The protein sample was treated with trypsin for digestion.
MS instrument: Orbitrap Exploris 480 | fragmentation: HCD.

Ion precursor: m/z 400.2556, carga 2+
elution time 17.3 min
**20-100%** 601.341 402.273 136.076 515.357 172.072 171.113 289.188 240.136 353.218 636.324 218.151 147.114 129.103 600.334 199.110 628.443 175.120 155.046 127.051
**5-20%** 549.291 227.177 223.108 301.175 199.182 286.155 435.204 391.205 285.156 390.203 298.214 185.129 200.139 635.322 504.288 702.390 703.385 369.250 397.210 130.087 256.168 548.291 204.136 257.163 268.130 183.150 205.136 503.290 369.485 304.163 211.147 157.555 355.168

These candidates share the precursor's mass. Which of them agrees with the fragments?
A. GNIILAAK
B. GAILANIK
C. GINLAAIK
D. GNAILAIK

A = GNIILAAK. Matched b and y fragment ions: 8 for A, 1 for B, 5 for C and 3 for D.

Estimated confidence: 99%
Labelled peaks:
  129.103 y1-H2O
  130.087 y1-NH3
  147.114 y1
  155.046 b2-NH3
  172.072 b2
  200.139 y2-H2O
  218.151 y2
  256.168 int(LAA)
  257.163 a3
  268.130 b3-NH3
  285.156 b3
  289.188 y3
  298.214 int(ILA)
  369.250 int(ILAA)
  402.273 y4
  515.357 y5
  628.443 y6